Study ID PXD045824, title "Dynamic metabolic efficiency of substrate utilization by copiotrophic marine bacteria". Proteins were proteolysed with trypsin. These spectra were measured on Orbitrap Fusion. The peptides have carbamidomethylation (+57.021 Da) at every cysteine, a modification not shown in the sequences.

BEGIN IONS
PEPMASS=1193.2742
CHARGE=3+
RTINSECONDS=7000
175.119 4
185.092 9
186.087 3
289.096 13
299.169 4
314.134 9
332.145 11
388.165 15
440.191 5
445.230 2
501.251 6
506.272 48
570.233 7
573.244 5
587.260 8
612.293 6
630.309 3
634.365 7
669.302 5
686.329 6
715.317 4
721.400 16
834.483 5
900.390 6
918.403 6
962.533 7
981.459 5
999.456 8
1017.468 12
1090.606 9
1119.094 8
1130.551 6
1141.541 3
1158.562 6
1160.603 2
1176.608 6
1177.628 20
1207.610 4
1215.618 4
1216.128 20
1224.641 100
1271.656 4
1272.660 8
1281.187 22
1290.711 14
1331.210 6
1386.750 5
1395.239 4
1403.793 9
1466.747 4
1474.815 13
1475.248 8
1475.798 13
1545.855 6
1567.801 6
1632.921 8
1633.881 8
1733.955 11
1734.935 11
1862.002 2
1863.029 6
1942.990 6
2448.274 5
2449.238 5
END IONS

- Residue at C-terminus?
  Arginine (R)

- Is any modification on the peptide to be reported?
  No reportable modification.

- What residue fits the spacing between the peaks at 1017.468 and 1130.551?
  The observed gap, 113.083, agrees with the residue mass of leucine or isoleucine (L/I), 113.084.

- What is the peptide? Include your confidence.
  TTELGQCQVIPNGGNFQTSAALLSQQISKPSFR [99%]

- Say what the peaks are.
  175.12 [y1], 185.09 [b2-H2O], 186.09 [internal-GQ], 289.10 [internal-QC], 299.17 [internal-LGQ], 314.13 [b3-H2O], 332.15 [b3], 388.17 [internal-CQV], 440.19 [internal-PNGGN], 445.23 [b4], 501.25 [internal-CQVI], 506.27 [y4], 587.26 [internal-PNGGNF], 612.29 [b6-H2O], 630.31 [b6], 634.37 [y5], 721.40 [y6], 834.48 [y7], 900.39 [b8-H2O], 918.40 [b8], 962.53 [y8], 999.46 [b9-H2O], 1017.47 [b9], 1090.61 [y9], 1119.09 [y21^2], 1130.55 [b10], 1160.60 [y10-NH3], 1177.63 [y10], 1215.62 [y23-H2O^2], 1216.13 [y23-NH3^2], 1224.64 [y23^2], 1272.66 [y24-NH3^2], 1281.19 [y24^2], 1290.71 [y11], 1386.75 [y12-NH3], 1403.79 [y12], 1474.82 [y13], 1545.86 [y14], 1632.92 [y15], 1733.96 [y16], 1862.00 [y17], 2448.27 [y23]

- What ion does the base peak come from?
  The peak at m/z 1224.641 is the ion y23^2, which here means the last 23 residues (PNGGNFQTSAALLSQQISKPSFR), charge 2+.

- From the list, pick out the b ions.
  b3, b4, b6, b8, b9 and b10.